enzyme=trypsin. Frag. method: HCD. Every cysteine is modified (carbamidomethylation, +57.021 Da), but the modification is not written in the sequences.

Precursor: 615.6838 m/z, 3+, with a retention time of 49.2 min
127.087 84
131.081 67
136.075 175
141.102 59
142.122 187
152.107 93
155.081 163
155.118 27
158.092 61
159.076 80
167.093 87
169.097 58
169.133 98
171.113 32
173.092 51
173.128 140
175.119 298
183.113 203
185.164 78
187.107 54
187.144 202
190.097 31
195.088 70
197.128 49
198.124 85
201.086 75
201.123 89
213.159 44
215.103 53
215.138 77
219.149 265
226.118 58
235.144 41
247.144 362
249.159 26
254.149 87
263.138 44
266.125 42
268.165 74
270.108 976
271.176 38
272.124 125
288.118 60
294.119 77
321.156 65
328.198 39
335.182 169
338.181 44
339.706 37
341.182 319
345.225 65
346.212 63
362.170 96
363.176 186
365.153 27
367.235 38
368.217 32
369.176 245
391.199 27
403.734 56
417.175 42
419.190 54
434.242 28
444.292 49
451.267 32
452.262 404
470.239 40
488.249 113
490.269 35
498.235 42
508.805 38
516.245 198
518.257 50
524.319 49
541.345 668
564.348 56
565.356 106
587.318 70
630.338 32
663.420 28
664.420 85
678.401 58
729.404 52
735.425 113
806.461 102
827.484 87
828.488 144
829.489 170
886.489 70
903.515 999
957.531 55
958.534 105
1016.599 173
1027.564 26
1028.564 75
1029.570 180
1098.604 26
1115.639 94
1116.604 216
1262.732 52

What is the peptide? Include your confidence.
- LTPGDVFVIPAGHPVAVR 99%

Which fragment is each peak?
175.119,y1
345.225,y3
444.292,y4
541.345,y5
271.176,y5^2
678.401,y6
339.706,y6^2
735.425,y7
368.217,y7^2
806.461,y8
403.734,y8^2
903.515,y9
452.262,y9^2
1016.599,y10
508.805,y10^2
1262.732,y12
215.138,b2
158.092,y1-NH3
328.198,y3-NH3
524.319,y5-NH3
886.489,y9-NH3
197.128,b2-H2O
187.144,a2
226.118,int. PAG
266.125,int. AGH
268.165,int. PVA
270.108,int. PGD
272.124,int. GDV
346.212,int. VFV
362.170,int. DVF
363.176,int. PAGH
367.235,int. PVAV
369.176,int. PGDV
419.190,int. GDVF
516.245,int. PGDVF

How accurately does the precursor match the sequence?
The deviation from the calculated m/z of 615.6842 is -0.7 ppm.

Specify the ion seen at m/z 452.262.
m/z 452.262 is assigned as y9^2, that is, the last 9 residues (PAGHPVAVR), charge 2+.